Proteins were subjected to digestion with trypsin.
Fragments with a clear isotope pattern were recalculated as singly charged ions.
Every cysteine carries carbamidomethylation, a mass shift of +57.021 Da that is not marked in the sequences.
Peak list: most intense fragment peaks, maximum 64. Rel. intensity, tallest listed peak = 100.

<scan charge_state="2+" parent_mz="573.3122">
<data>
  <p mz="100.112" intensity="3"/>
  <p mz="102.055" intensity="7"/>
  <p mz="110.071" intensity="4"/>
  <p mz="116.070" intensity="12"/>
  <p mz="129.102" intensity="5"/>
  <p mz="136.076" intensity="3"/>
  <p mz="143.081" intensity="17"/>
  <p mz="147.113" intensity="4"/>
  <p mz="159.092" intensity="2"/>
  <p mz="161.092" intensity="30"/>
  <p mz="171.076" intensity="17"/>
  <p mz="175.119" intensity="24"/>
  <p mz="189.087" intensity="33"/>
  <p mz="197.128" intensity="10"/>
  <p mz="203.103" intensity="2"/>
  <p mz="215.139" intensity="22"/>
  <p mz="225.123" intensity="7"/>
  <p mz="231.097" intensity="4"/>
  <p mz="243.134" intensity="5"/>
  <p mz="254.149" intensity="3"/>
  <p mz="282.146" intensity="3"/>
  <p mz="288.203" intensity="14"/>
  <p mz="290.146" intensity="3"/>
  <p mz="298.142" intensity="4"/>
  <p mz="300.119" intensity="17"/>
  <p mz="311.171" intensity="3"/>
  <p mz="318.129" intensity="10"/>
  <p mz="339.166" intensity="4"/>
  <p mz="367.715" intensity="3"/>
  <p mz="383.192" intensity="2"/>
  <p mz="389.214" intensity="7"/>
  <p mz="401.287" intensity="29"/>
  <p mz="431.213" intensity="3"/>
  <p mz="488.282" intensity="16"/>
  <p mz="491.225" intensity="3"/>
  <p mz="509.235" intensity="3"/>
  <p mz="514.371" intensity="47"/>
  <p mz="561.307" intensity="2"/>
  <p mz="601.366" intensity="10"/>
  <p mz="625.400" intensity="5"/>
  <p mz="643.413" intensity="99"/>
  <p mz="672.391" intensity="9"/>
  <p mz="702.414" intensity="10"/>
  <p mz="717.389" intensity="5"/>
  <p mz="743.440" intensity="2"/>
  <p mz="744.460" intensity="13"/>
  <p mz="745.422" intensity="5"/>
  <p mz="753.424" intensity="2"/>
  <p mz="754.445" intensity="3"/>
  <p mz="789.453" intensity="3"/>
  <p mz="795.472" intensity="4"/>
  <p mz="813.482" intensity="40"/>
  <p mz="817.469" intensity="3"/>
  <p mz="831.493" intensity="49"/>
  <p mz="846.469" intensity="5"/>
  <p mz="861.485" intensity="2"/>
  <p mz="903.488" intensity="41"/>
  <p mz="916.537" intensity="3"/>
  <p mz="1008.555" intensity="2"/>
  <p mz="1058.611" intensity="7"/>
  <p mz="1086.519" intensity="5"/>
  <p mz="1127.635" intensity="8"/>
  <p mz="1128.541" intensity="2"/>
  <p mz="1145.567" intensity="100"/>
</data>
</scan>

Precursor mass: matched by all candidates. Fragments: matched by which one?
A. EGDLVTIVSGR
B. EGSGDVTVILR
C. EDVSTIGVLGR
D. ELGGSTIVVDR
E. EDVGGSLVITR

The answer is ELGGSTIVVDR, option D. Count the b and y ions that match: 1 for A, 3 for B, 1 for C, 10 for D and 1 for E.

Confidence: 99%
What each peak is:
903.49 → y9
175.12 → y1
215.14 → a2
488.28 → y4
702.41 → y6
601.37 → y5
225.12 → b2-H2O
389.21 → y3
102.06 → a1
243.13 → b2
846.47 → y8
339.17 → b4-H2O
282.15 → b3-H2O
789.45 → y7
290.15 → y2